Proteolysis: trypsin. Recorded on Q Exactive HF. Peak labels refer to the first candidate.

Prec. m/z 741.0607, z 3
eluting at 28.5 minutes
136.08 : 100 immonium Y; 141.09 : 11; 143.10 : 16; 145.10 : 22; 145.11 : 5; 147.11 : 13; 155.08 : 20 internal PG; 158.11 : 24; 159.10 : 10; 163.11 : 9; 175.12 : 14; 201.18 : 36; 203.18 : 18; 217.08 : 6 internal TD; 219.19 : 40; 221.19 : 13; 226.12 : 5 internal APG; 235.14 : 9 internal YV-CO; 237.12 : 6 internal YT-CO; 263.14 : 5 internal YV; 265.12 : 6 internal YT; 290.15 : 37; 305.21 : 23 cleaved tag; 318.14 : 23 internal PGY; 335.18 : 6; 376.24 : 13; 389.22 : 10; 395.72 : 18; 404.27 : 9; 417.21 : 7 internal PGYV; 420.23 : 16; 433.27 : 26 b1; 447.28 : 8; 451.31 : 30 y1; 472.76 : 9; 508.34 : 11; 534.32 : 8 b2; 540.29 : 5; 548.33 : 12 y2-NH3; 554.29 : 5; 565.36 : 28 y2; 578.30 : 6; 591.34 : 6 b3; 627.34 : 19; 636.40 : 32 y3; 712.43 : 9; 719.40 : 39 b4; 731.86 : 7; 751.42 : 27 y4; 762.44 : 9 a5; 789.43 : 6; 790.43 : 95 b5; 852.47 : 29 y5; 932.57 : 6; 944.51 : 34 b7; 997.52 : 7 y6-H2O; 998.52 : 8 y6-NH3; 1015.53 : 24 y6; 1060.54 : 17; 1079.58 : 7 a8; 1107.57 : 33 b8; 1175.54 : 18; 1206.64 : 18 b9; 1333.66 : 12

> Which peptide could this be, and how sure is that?
1. [+304.2054]-QTGQAPGYVYTDANK[+304.2054]: very strong, 99%

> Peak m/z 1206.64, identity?
That's b9 at m/z 1206.64, in other words the first 9 residues (QTGQAPGYV), charge 1+.